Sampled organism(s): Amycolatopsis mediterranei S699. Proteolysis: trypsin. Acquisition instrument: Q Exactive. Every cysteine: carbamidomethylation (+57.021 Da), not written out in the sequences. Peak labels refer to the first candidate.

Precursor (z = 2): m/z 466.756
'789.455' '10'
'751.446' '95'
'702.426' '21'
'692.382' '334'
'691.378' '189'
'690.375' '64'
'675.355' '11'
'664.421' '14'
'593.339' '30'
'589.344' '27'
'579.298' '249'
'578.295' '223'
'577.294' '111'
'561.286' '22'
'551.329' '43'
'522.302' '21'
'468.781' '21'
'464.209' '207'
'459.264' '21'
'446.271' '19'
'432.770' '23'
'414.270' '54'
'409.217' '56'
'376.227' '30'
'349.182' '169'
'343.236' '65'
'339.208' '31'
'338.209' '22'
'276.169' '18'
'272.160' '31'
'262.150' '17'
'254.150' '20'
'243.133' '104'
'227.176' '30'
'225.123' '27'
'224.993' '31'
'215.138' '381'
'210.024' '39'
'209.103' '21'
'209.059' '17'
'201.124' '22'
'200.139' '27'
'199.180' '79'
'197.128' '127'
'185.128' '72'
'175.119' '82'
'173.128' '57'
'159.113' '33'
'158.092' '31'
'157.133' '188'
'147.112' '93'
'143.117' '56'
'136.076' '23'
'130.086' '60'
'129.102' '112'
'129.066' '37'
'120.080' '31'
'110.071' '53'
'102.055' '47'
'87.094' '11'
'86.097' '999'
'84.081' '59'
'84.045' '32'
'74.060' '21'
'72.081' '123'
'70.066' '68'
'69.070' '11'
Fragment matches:
175.119,y1
262.150,y2
349.182,y3
464.209,y4
577.294,y5
690.375,y6
243.133,b2
158.092,y1-NH3
225.123,b2-H2O
338.209,b3-H2O
102.055,a1
215.138,a2
199.180,int IL-CO
227.176,int IL
84.045,imm. E-H2O
86.097,imm. L/I
Peptide: EILLDSSR
Confidence: confident, 99%
Mods: none
Monoisotopic mass: 931.4975 Da
Intensity explained: 44%
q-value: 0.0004
Protein match: Uncharacterized protein (RAM_00165, A0A9R0NQ29)
Location: 7-14
Neutral mass: 931.497 Da